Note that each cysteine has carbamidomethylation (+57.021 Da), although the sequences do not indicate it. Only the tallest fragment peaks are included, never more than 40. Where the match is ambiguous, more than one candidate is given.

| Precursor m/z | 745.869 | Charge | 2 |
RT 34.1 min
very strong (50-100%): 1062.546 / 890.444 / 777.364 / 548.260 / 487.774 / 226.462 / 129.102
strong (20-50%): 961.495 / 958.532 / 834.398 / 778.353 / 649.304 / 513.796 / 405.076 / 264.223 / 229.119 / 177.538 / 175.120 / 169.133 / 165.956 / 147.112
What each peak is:
mz,ion
175.120,y1+
548.260,y5+
649.304,y6+
777.364,y7+
890.444,y8+
961.495,y9+
1062.546,y10+
229.119,b2+
Peptide call: LDAETALQTGMANR
Confidence in the match: high, 99%
Molecular formula: C60H103N19O23S
Calculated mass: 1489.7195 Da
Cleavages seen: 8 of 13
Neutral mass: 1489.723 Da

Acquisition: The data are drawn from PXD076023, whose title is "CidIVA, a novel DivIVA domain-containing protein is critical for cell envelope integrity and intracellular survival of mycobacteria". Conditions of this sample: organism: Mycobacterium smegmatis; material: cell lysate immunoprecipitate; treatment: anti-FLAG pull-down; time: 12 h growth. Peptides were generated by digestion with trypsin. Recorded with HCD fragmentation (instrument: orbitrap).